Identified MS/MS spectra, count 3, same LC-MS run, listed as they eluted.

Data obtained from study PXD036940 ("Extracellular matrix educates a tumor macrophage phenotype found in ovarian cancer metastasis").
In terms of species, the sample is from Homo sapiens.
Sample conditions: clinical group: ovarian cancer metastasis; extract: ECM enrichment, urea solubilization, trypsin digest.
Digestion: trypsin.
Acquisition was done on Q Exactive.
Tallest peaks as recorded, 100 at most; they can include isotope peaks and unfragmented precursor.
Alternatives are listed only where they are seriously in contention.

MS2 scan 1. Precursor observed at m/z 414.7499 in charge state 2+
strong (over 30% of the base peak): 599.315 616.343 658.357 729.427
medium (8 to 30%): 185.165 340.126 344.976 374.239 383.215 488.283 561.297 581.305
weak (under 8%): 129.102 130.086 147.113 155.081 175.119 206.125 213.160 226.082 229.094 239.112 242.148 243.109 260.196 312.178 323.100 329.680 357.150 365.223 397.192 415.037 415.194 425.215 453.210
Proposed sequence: VIQNNLK
Conf.: firm, 99%
Chemical formula: C36H65N11O11; Monoisotopic mass: 827.4865 Da; Protein's organism: Homo sapiens
Fragment ions:
129.102,y1-H2O
130.086,y1-NH3
147.113,y1
185.165,a2
213.160,b2
229.094,internal-NN
242.148,internal-IQ
243.109,internal-QN
260.196,y2
357.150,internal-QNN
365.223,y6++
374.239,y3
488.283,y4
599.315,y5-NH3
616.343,y5
729.427,y6

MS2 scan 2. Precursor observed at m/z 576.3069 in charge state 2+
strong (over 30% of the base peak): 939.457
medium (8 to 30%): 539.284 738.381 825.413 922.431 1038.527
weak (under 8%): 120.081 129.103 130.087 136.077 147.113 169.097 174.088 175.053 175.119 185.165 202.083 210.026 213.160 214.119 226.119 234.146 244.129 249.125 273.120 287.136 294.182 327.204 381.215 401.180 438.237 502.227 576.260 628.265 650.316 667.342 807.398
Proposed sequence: IVNSAQTGSFK
Conf.: firm, 99%
Chemical formula: C50H82N14O17; Monoisotopic mass: 1150.5982 Da; Protein's organism: Homo sapiens
Fragment ions:
120.081,Imm-F
129.103,y1-H2O
130.087,y1-NH3
147.113,y1
174.088,internal-NS-CO
185.165,a2
202.083,internal-NS
213.160,b2
214.119,internal-VN
273.120,internal-NSA
287.136,internal-SAQ
294.182,y2
327.204,b3
381.215,y3
401.180,internal-NSAQ
438.237,y4
539.284,y5
650.316,y6-NH3
667.342,y6
738.381,y7
807.398,y8-H2O
825.413,y8
922.431,y9-NH3
939.457,y9
1038.527,y10

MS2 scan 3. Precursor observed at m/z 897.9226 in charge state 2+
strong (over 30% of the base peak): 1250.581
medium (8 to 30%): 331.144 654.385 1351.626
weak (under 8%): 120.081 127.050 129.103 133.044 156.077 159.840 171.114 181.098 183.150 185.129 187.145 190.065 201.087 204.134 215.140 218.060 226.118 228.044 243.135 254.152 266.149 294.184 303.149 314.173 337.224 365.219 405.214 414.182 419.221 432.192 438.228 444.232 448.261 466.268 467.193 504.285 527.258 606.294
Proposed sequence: C(cam)GILTPGDDFLC(cam)LEGK
Conf.: good, 90%
Chemical formula: C77H123N19O26S2; Monoisotopic mass: 1793.8328 Da; Protein's organism: Homo sapiens
Fragment ions:
120.081,Imm-F
129.103,y1-H2O
133.044,a1
171.114,internal-GI
187.145,internal-LT-CO
190.065,a2
204.134,y2
215.140,internal-LT
218.060,b2
243.135,internal-LE
303.149,a3
331.144,b3
444.232,b4
606.294,y5
1250.581,y11
1351.626,y12